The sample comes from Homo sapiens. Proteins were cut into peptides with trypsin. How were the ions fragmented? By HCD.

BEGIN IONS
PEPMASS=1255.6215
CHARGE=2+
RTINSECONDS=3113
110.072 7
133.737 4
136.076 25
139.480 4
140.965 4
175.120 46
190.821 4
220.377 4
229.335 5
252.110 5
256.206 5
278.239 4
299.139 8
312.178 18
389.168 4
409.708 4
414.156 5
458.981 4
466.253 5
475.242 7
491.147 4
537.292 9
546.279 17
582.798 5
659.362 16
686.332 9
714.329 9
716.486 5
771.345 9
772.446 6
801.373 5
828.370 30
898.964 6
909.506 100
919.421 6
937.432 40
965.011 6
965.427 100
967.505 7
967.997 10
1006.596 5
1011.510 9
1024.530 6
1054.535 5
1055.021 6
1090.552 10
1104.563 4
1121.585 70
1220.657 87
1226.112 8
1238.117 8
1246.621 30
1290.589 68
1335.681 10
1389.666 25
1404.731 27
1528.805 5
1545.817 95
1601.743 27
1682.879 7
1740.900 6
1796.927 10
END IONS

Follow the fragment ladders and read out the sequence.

Charge 2+ and m/z 1255.6215 put the neutral mass of the precursor at 2509.228 Da.

Reading the y ions from the C-terminus, with water plus a proton (19.018) as the start:
y1 175.120: +156.102 = R
y2 312.178: +137.058 = H
y3 475.242: +163.064 = Y
y4 546.279: +71.037 = A
y5 659.362: +113.083 = L/I
y6 772.446: +113.084 = L/I
y7 909.506: +137.060 = H
y8 1024.530: +115.024 = D
y9 1121.585: +97.055 = P
y10 1220.657: +99.072 = V
y11 1335.681: +115.024 = D
y13 1545.817: +210.136 = possibly L/I + P
y14 1682.879: +137.062 = H
y 1796.927: +114.048 = tentatively N, or G + G
From the final y ion to the whole peptide (MH+): 713.31 = a gap, left open

b series from the N-terminal end, starting value H+ (1.007):
b 714.329: +713.322 = a gap, left open
b 771.345: +57.016 = G
b 828.370: +57.025 = G
b 965.427: +137.057 = H
b 1290.589: +325.162 = a gap, left open
b 1389.666: +99.077 = V
b 1601.743: +212.077 = possibly D + P

Sequence with mass gaps: [713.322]GGH[210.136]DVPDHLLAYHR. L = Leu or Ile.

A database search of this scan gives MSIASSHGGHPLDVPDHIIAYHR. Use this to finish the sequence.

MSIASSH accounts for the 713.322 gap (calc. 713.317).
PL accounts for the 210.136 gap (calc. 210.137).
Calculated mass 2509.228 Da; observed 2509.228 Da.

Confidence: 99%
Assigned peaks: imm H = 110.072, imm Y = 136.076, y1 = 175.120, int. HGG = 252.110, y2 = 312.178, int. HGGH = 389.168, y3 = 475.242, y4 = 546.279, y5 = 659.362, b14-18^2+ = 686.332, b7 = 714.329, b8 = 771.345, y6 = 772.446, b16^2+ = 801.373, b9 = 828.370, y16^2+ = 898.964, y7 = 909.506, a10 = 937.432, b10 = 965.427, y8 = 1024.530, y19^2+ = 1054.535, y9-17 = 1104.563, y9 = 1121.585, y10 = 1220.657, p-18^2+ = 1246.621, b13 = 1290.589, y11 = 1335.681, b14 = 1389.666, y13-17 = 1528.805, y13 = 1545.817, b16 = 1601.743, y14 = 1682.879, y16 = 1796.927